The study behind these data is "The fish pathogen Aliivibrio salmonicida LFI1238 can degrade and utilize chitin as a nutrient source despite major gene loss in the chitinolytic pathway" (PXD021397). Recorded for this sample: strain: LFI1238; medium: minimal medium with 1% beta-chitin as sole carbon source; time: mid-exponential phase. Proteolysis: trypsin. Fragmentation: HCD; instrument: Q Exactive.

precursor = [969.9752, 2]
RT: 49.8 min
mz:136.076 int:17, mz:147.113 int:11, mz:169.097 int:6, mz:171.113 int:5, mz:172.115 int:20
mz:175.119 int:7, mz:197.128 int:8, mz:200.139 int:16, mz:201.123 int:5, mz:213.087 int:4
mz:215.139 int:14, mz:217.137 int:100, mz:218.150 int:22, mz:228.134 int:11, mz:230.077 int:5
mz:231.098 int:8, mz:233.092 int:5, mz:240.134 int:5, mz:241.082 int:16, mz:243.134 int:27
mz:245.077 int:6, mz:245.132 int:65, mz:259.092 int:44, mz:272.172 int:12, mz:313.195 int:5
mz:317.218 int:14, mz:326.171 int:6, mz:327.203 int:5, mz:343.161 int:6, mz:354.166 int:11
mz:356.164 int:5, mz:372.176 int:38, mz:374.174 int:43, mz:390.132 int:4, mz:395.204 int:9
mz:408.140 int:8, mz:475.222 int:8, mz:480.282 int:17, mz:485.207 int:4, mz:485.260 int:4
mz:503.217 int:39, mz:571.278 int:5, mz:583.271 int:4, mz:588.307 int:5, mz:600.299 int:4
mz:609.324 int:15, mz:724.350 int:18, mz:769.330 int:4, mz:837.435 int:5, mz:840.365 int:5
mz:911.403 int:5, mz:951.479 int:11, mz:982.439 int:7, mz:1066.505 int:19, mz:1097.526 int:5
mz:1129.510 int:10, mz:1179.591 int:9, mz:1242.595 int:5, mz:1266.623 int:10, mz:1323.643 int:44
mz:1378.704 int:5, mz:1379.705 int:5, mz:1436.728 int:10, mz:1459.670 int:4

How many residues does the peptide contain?
It contains 17 residues.

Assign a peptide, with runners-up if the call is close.
1. MLEEIGSLDNIDEYVAK: high, 99%

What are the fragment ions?
- 136.076: imm. Y
- 147.113: y(1)
- 171.113: internal IG
- 200.139: y(2)-H2O
- 201.123: y(2)-NH3
- 215.139: internal LE-CO
- 217.137: a(2)
- 218.150: y(2)
- 228.134: internal NI
- 230.077: internal DN
- 231.098: internal EE-CO
- 241.082: internal EE-H2O
- 243.134: internal LE
- 245.077: internal DE
- 245.132: b(2)
- 259.092: internal EE
- 317.218: y(3)
- 343.161: internal LDN
- 354.166: internal LEE-H2O
- 356.164: b(3)-H2O
- 372.176: internal LEE
- 374.174: b(3)
- 390.132: internal DEY-H2O
- 408.140: internal DEY
- 475.222: a(4)
- 480.282: y(4)
- 485.207: b(4)-H2O
- 485.260: internal LEEI
- 503.217: b(4)
- 609.324: y(5)
- 724.350: y(6)
- 837.435: y(7)
- 951.479: y(8)
- 1066.505: y(9)
- 1179.591: y(10)
- 1266.623: y(11)
- 1323.643: y(12)
- 1436.728: y(13)
- 1459.670: b(13)

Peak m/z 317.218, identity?
What appears at m/z 317.218 is y(3), namely the last 3 residues (VAK), charge 1+.

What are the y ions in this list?
y1, y2, y3, y4, y5, y6, y7, y8, y9, y10, y11, y12 and y13.